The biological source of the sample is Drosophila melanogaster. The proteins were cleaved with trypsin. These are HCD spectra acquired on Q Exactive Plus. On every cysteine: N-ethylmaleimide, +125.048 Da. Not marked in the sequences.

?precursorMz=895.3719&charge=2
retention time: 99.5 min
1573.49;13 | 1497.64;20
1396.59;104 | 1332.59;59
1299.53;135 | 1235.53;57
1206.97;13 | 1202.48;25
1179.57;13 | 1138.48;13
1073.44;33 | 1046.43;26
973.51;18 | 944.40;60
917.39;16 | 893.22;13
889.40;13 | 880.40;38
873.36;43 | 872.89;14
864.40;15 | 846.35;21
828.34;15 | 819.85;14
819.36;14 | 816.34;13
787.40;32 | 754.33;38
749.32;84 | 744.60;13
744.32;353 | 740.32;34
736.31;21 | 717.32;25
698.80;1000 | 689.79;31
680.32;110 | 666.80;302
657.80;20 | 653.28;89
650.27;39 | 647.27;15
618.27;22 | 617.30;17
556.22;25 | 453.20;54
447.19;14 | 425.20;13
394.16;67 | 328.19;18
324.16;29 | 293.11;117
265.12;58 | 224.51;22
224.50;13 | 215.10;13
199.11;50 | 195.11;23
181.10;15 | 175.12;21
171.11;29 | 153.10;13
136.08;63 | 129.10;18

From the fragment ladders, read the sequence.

The 2+ precursor ion, m/z 895.3719, has neutral mass 1788.729 Da.

y series read C-terminus first; origin at water plus a proton (19.018):
y1 175.12: +156.10 = R
y? 647.27: +472.15 = residues left unassigned
y? 744.32: +97.05 = P
y? 873.36: +129.04 = E
y? 944.40: +71.04 = A
y? 1073.44: +129.04 = E
y? 1202.48: +129.04 = E
y? 1299.53: +97.05 = P
y? 1396.59: +97.06 = P
y? 1497.64: +101.05 = T
Step from the final y ion to the whole peptide (MH+): 292.10 = a gap (could be E + Y, in either order)

Here is the b series, read from the N-terminus and starting from a proton (1.007):
b2 293.11: +292.10 = a gap (could be E + Y, in either order)
b3 394.16: +101.05 = T
b? 846.35: +452.19 = residues left unassigned
b? 917.39: +71.04 = A
b? 1046.43: +129.04 = E

Combined: [gap 292.10]TPPEEAEP[gap 472.15]R. These steps give only the mass of each gap.

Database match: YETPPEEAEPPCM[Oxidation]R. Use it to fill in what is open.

292.10 Da is YE, whose residues add up to 292.106.
472.15 Da is PC[Nethylmaleimide]M[Oxidation], whose residues add up to 472.145.
Calculated mass 1788.733 Da; observed 1788.729 Da.

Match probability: 99%
Labelled peaks: 136.08 imm. Y | 171.11 internal TP-CO | 175.12 y1+ | 181.10 internal TP-H2O | 195.11 internal PP | 199.11 internal TP | 265.12 a2+ | 293.11 b2+ | 324.16 internal PPE | 394.16 b3+ | 425.20 internal ETPP | 453.20 internal PPEE | 556.22 internal PEEAE | 618.27 y10-CH4SO++ | 647.27 y4+ | 650.27 y10++ | 653.28 internal PPEEAE | 666.80 y11-CH4SO++ | 680.32 y5-CH4SO+ | 689.79 y11-H2O++ | 698.80 y11++ | 717.32 y12-CH4SO++ | 740.32 y12-H2O++ | 744.32 y5+ | 749.32 y12++ | 828.34 b7-H2O+ | 846.35 b7+ | 873.36 y6+ | 880.40 y7-CH4SO+ | 889.40 a8+ | 917.39 b8+ | 944.40 y7+ | 1046.43 b9+ | 1073.44 y8+ | 1138.48 y9-CH4SO+ | 1202.48 y9+ | 1235.53 y10-CH4SO+ | 1299.53 y10+ | 1332.59 y11-CH4SO+ | 1396.59 y11+ | 1497.64 y12+